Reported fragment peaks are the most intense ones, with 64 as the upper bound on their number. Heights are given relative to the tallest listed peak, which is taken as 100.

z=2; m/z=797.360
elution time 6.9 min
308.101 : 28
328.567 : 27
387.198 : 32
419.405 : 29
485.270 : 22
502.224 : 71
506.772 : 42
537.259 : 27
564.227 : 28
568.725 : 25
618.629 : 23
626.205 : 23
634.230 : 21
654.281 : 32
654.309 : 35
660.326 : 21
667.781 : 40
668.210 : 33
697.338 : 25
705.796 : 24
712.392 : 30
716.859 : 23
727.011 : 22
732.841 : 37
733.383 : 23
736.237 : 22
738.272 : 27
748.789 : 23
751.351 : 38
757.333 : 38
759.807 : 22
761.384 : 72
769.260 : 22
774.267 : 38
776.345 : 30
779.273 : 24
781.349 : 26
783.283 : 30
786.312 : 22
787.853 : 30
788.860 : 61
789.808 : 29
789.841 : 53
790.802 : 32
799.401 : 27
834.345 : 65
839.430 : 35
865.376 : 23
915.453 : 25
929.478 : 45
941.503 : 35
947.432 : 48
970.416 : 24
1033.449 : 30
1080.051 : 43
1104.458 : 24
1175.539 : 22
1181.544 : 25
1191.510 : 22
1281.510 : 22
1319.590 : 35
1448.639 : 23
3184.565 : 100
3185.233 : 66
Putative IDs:
- EFKDQLPADEC[Carbamidomethyl]NK [45%]
- something unlisted [55%]
Neutral mass: 1592.705 Da
Identified fragments: b(3)-H2O = 387.198, b(4)-H2O = 502.224, y(12) 2+ = 732.841, a(6) = 733.383, b(6) = 761.384, precursor-NH3 2+ = 788.860, b(8) = 929.478

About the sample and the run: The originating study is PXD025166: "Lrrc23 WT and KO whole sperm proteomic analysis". The biological material was derived from Mus musculus. Experimental condition: material: sperm; genotype: Lrrc23 knockout; extract: urea lysate, trypsin digest. The proteins underwent trypsin digestion. Acquisition instrument: timsTOF Pro.